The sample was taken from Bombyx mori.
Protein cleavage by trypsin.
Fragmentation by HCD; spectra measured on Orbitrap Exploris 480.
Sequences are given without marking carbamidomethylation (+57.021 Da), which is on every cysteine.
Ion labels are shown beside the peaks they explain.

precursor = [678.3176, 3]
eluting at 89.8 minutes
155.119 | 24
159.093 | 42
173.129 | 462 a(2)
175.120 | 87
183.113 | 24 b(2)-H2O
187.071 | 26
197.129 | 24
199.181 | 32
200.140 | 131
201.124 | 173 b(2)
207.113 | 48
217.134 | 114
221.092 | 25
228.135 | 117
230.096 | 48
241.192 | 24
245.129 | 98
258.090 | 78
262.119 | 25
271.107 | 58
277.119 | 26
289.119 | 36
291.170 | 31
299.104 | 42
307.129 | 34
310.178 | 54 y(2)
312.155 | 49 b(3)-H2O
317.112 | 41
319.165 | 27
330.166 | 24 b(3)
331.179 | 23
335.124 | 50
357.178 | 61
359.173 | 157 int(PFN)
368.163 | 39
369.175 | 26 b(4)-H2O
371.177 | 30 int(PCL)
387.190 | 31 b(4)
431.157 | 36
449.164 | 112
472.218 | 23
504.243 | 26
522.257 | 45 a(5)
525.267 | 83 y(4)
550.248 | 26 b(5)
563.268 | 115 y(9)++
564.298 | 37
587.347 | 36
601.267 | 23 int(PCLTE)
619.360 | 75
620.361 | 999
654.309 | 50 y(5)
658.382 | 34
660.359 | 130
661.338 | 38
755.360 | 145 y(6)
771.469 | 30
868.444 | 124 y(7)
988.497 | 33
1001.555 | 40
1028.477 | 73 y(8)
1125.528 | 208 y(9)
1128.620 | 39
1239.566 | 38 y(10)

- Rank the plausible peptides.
  SLEGYPFNPCLTESQYK
Assignment confidence: 99%

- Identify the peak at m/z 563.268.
  The ion y(9)++ gives the peak at m/z 563.268; it corresponds to the last 9 residues (PCLTESQYK), charge 2+.